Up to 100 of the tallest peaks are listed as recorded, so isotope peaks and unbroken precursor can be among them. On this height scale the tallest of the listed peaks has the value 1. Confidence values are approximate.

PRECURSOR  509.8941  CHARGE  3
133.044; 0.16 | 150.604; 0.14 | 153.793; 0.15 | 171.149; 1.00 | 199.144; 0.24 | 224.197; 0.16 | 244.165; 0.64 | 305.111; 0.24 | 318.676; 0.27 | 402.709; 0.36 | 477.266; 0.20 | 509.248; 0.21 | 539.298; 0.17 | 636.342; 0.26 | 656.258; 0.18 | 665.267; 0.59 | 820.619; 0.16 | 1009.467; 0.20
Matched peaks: 244.165 y2 +PK; 539.298 y5 +TGH; 636.342 y6 +P; 318.676 y6++; 1009.467 y11; 665.267 y13++ +C[+57.0215]C[+57.0215]; 199.144 b2 +VV; 656.258 y13-H2O++; 171.149 a2; 133.044 C(cam) immonium
Sequence: VVC[+57.0215]C[+57.0215]DGGSGPTGHPK (confidence 0.90)
PTMs: carbamidomethylation on C3 and carbamidomethylation on C4
Elemental formula: C61H98N20O22S2
Mass error: -0.1 ppm
Matched intensity: 70%
Bond coverage: 5 of 14
Protein match: Zinc finger CHCC-type domain-containing protein (PSYICH_LOCUS13291, A0A9P0D2Z2)
Protein's organism: Psylliodes chrysocephalus
Neutral mass: 1526.660 Da
Residues the ladder does not order: D5-G9, T11-H13, P14-K15

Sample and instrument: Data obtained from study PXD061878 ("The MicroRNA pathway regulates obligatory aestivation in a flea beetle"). Organism(s): Psylliodes chrysocephalus. Conditions of this sample: material: whole body, adult females (pool of 4). Enzyme used for proteolysis: trypsin. Setup: Q Exactive, HCD.